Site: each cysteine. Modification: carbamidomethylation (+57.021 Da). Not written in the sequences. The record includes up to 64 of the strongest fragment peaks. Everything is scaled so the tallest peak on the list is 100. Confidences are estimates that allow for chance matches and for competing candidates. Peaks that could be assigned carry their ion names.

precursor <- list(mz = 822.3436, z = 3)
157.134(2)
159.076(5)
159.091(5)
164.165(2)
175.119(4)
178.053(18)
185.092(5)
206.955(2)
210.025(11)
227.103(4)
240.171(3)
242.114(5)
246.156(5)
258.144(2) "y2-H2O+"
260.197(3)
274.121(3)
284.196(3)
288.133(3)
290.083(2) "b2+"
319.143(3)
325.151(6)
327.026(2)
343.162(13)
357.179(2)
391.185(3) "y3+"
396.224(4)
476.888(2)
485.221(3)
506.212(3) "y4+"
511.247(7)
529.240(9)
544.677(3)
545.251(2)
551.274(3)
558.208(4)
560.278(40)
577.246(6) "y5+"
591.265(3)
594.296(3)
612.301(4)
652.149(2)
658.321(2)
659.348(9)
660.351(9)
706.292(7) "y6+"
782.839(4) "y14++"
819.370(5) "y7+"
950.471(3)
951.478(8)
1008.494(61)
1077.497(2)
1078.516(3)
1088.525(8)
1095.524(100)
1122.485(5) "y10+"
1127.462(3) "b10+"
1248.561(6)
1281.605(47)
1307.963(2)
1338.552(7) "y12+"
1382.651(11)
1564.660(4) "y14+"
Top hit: ECPGIQDTPESEDSTLEADDEK - 0.90
Modifications: only the fixed ones; Elemental formula: C98H153N25O47S; Calculated monoisotopic mass: 2464.0071 Da; Precursor error: +0.7 ppm; Matched intensity: 9%; Bonds covered: 9 of 21; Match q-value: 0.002; Protein match: WD repeat-containing protein 3 (Wdr3, Q8BHB4); Location: 239-260; Species: Mus musculus; Order not shown by the fragments: E1-C2, P3-T8, P9-E10, S11-E12, D13-T15, D20-K22

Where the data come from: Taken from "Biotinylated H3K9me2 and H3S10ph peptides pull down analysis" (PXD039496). Sampled organism(s): Mus musculus. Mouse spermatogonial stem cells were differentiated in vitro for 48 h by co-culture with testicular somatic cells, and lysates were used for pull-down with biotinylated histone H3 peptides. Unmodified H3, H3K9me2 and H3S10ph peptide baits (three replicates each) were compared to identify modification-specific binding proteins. Sample details: strain: EGFP-SSC cell line; material: spermatogonial stem cell lysate; time: 48 h differentiation co-culture; extract: biotin-streptavidin peptide pull-down, on-bead digest. Proteins were subjected to digestion with trypsin. Analysis was carried out on Orbitrap Fusion Lumos. Peaks come from MaxQuant's processed lists, in which most multiply charged fragments are given as 1+.